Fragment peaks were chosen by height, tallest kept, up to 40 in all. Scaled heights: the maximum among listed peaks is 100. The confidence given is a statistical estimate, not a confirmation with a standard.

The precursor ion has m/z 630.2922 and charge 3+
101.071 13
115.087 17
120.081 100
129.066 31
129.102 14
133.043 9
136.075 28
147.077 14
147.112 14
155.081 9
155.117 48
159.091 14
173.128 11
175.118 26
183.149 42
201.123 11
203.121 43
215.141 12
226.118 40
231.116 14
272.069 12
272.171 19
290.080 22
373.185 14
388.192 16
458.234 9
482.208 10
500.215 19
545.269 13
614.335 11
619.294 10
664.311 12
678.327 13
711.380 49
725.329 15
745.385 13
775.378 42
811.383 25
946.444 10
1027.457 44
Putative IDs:
1. EC[+57.0215]PIPQFAGNPPM[+15.9949]TWK, 0.90
Formula: C85H125N21O24S2 | Monoisotopic mass: 1887.8648 Da | Error: -5.3 ppm | Explained intensity: 44% | Cleavages seen: 7 of 15 | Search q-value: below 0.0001 | Source protein: NADPH oxidase 2 (CYBB, P04839) | Taxon: Homo sapiens | Neutral mass: 1887.855 Da | Residues whose order the peaks leave open: E1-C2, P3-I4, P5-Q6, F7-A8, G9-N10, P12-W15
Peak assignments: {"101.071": "immonium Q", "120.081": "immonium F", "129.102": "y1-H2O", "133.043": "immonium C(cam)", "147.112": "y1", "159.091": "immonium W", "272.069": "b2-H2O", "290.080": "b2", "373.185": "int PQF", "388.192": "y6^2", "482.208": "b4-H2O", "500.215": "b4", "678.327": "y5", "711.380": "y6-CH4SO", "725.329": "b6", "775.378": "y6", "946.444": "y8"}

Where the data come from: The study's record names Mycobacterium tuberculosis and Homo sapiens. Proteomic survey of sputum and blood plasma from people with active tuberculosis, latent tuberculosis and healthy individuals, aiming to find biomarkers that distinguish infection outcomes. Experimental condition: extract: FASP tryptic digest. Peptides were produced with trypsin as the protease. Acquired on Q Exactive with HCD.